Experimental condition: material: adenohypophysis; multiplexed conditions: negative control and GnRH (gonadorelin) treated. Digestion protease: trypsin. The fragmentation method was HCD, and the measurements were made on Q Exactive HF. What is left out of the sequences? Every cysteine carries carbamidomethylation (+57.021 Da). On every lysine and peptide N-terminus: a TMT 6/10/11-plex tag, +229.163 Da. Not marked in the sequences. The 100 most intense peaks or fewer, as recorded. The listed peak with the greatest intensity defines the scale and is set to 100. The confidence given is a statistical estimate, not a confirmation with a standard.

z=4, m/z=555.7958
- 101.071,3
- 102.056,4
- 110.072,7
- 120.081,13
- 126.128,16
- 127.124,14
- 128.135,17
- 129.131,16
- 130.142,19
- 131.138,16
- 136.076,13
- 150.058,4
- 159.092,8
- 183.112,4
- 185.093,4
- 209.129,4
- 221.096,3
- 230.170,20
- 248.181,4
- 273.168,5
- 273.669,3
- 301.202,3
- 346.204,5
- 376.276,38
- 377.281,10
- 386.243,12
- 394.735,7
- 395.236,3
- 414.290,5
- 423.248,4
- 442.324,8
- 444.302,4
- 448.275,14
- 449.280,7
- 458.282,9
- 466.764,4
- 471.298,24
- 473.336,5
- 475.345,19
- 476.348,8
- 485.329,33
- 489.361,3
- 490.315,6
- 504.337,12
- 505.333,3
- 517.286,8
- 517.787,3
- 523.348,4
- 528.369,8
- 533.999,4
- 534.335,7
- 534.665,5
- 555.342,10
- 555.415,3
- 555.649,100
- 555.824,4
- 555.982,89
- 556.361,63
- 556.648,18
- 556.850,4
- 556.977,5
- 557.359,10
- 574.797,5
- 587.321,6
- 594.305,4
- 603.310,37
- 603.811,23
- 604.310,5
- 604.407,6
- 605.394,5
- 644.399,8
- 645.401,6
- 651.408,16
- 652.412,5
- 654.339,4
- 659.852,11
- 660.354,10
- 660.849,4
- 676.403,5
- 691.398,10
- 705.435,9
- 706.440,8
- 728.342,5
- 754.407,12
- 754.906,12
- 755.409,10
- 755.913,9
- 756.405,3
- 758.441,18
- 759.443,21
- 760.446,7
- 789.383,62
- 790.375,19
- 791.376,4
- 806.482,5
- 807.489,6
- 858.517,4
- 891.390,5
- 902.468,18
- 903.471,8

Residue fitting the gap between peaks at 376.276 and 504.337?
Gap: 128.061 | Match: glutamine (Q) | Residue mass: 128.059

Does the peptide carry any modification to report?
None.

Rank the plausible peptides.
DLESDIIGDTSGHFQK
Probability: 99%

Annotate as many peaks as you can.
| m/z | ion |
|---|---|
| 376.276 | y1 |
| 504.337 | y2 |
| 651.408 | y3 |
| 394.735 | y4^2 |
| 423.248 | y5^2 |
| 466.764 | y6^2 |
| 517.286 | y7^2 |
| 574.797 | y8^2 |
| 603.310 | y9^2 |
| 659.852 | y10^2 |
| 458.282 | b2 |
| 587.321 | b3 |
| 789.383 | b5 |
| 902.468 | b6 |
| 594.305 | y9-H2O^2 |
| 101.071 | Imm-Q |
| 102.056 | Imm-E |
| 110.072 | Imm-H |
| 120.081 | Imm-F |
| 230.170 | cleaved tag |
| 126.128 | reporter |
| 127.124 | reporter |
| 128.135 | reporter |
| 129.131 | reporter |
| 130.142 | reporter |
| 131.138 | reporter |
| 377.281 | y1 13C |
| 395.236 | y4^2 13C |
| 517.787 | y7^2 13C |
| 603.811 | y9^2 13C |
| 604.310 | y9^2 13C2 |
| 652.412 | y3 13C |
| 660.354 | y10^2 13C |
| 903.471 | b6 13C |

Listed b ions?
b2, b3, b5 and b6.

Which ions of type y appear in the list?
y1, y2, y3, y4, y5, y6, y7, y8, y9 and y10.

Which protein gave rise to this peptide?
Annexin A6 (Anxa6, P48037), residues 141 to 156; the same sequence is also encoded elsewhere (other genes: 1).

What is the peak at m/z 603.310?
m/z 603.310 corresponds to y9^2, i.e. the last 9 residues (GDTSGHFQK), charge 2+.